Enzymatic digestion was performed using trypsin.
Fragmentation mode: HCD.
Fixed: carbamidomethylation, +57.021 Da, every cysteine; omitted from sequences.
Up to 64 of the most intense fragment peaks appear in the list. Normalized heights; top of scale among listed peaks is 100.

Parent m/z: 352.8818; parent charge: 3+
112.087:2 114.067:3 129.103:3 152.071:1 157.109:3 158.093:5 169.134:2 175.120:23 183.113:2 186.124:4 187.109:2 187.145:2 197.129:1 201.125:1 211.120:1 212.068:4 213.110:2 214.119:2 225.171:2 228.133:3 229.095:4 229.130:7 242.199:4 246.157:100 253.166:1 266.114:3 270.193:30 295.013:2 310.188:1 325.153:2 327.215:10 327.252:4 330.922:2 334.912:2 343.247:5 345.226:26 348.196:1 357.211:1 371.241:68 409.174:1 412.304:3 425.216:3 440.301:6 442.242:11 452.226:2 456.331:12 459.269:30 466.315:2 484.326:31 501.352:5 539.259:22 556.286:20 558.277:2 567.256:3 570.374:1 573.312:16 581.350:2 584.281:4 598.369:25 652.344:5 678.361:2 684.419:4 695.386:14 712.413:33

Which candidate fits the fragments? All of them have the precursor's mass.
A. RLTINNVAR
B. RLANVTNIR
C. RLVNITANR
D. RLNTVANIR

A
In terms of matched b and y ions, the counts are 11 for A, 2 for B, 2 for C and 2 for D.

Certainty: very strong
Assigned peaks:
y1: 175.120
y2: 246.157
y3: 345.226
y4: 459.269
y5: 573.312
b2: 270.193
b3: 371.241
b3++: 186.124
b4: 484.326
b5: 598.369
b6: 712.413
y1-H2O: 157.109
y1-NH3: 158.093
y2-NH3: 229.130
y3-H2O: 327.215
y4-NH3: 442.242
y5-NH3: 556.286
b2-NH3: 253.166
b4-H2O: 466.315
b6-NH3: 695.386
b6-NH3++: 348.196
a2: 242.199
a3: 343.247
a4: 456.331
a5: 570.374
a6: 684.419
internal NV: 214.119
internal IN: 228.133
internal NN: 229.095
immonium R-NH3: 112.087